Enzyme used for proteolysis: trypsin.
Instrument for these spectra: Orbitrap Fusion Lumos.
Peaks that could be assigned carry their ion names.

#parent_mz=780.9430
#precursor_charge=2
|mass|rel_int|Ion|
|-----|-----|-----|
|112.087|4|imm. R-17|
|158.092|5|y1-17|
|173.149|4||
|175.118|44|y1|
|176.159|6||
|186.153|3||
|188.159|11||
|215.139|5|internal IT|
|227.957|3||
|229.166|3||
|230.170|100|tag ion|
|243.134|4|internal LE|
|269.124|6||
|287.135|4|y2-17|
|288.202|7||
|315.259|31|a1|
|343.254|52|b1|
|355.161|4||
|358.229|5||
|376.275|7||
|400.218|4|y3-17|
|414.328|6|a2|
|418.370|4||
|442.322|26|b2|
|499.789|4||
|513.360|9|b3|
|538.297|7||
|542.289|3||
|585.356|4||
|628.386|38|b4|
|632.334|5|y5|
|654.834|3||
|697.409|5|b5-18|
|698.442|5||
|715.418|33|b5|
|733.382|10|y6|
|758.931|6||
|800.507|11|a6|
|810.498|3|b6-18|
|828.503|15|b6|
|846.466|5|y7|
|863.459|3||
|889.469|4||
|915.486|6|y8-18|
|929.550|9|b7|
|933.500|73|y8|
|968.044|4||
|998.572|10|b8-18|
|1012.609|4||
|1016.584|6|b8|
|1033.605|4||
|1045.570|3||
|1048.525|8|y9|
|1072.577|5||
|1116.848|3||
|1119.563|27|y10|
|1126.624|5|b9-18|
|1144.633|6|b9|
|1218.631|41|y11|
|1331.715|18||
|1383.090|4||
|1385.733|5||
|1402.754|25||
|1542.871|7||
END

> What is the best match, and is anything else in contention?
[TMT6plex]-LVADSITSQLER (99%)

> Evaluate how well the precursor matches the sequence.
Since the calculated m/z is 780.9434, the error works out to -0.5 ppm.

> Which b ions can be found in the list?
b1, b2, b3, b4, b5, b6, b7, b8 and b9.

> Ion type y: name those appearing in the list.
y1, y5, y6, y7, y8, y9, y10 and y11.